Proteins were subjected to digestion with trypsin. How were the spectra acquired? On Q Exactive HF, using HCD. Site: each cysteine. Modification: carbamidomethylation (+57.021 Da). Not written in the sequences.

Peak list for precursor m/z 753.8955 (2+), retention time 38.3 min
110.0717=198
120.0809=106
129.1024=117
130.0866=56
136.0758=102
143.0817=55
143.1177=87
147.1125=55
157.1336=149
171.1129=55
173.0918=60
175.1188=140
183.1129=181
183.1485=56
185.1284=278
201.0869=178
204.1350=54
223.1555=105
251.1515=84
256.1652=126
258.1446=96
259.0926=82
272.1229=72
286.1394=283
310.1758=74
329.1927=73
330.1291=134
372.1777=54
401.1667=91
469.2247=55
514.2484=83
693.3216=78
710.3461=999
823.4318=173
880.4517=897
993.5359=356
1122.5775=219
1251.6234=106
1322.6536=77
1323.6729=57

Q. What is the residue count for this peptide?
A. Residues: 14.

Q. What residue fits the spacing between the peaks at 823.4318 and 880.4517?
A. Measured gap 57.0199 versus residue mass 57.0215: a match to glycine (G).

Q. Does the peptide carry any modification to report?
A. Modified: yes (formylation on T5).

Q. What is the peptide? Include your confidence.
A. LAAET[Formyl]LGLPTSSYR, probability 0.90

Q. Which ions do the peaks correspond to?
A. Y immonium at 136.0758 | int AA at 143.0817 | int LG-CO at 143.1177 | a2 at 157.1336 | int LG at 171.1129 | int AE-CO at 173.0918 | y1 at 175.1188 | b2 at 185.1284 | int AE at 201.0869 | b3 at 256.1652 | int ET[Formyl] at 259.0926 | int AAE at 272.1229 | int PTS at 286.1394 | int AET[Formyl] at 330.1291 | int ET[Formyl]L at 372.1777 | int AAET[Formyl] at 401.1667 | b5 at 514.2484 | y6-NH3 at 693.3216 | y6 at 710.3461 | y7 at 823.4318 | y8 at 880.4517 | y9 at 993.5359 | y10 at 1122.5775 | y11 at 1251.6234 | y12 at 1322.6536